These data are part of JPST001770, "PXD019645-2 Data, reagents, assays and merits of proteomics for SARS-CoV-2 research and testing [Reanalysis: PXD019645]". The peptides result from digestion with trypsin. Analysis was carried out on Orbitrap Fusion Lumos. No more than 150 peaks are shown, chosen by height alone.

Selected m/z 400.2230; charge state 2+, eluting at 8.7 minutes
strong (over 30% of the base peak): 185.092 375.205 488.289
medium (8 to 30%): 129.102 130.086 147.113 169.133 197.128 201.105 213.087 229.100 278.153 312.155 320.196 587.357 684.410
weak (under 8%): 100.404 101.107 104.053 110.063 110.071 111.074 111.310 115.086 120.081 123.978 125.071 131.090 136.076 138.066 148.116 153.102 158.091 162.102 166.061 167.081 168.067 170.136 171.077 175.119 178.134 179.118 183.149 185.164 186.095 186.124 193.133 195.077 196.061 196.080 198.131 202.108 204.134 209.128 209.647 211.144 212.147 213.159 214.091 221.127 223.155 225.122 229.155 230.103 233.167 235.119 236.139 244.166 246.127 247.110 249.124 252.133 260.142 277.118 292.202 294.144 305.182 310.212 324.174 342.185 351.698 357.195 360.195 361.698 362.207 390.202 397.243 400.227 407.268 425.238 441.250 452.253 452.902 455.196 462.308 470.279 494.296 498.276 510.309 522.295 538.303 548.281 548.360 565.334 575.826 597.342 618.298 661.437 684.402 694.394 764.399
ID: DPVLPMK
Certainty: secure, 99%
PTMs: none
Molecular formula: C36H62N8O10S
Calculated monoisotopic mass: 798.4310 Da
Matched intensity: 78%
Bond coverage: 6 of 6
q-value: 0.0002
Identified fragments:
imm(K): 101.107
imm(M): 104.053
y1-H2O: 129.102
y1-NH3: 130.086
y1-NH3 isotope: 131.090
y1: 147.113
y1 isotope: 148.116
int. PV-CO: 169.133
int. PV-CO isotope: 170.136
int. LP-CO: 183.149
a2: 185.092
int. VL-CO: 185.164
a2 isotope: 186.095
b2-H2O: 195.077
b2-H2O isotope: 196.080
int. PV: 197.128
int. PV isotope: 198.131
int. PM-CO: 201.105
int. PM-CO isotope: 202.108
int. LP: 211.144
int. LP isotope: 212.147
b2: 213.087
int. VL: 213.159
b2 isotope: 214.091
int. PM: 229.100
int. PM isotope: 230.103
y2-H2O: 260.142
y2: 278.153
b3-H2O: 294.144
int. PVL: 310.212
b3: 312.155
int. LPM: 342.185
y3-H2O: 357.195
y3: 375.205
a4: 397.243
int. PVLP: 407.268
b4: 425.238
int. VLPM: 441.250
y4-H2O: 470.279
y4: 488.289
a5: 494.296
b5: 522.295
int. PVLPM: 538.303
y5: 587.357
y6: 684.410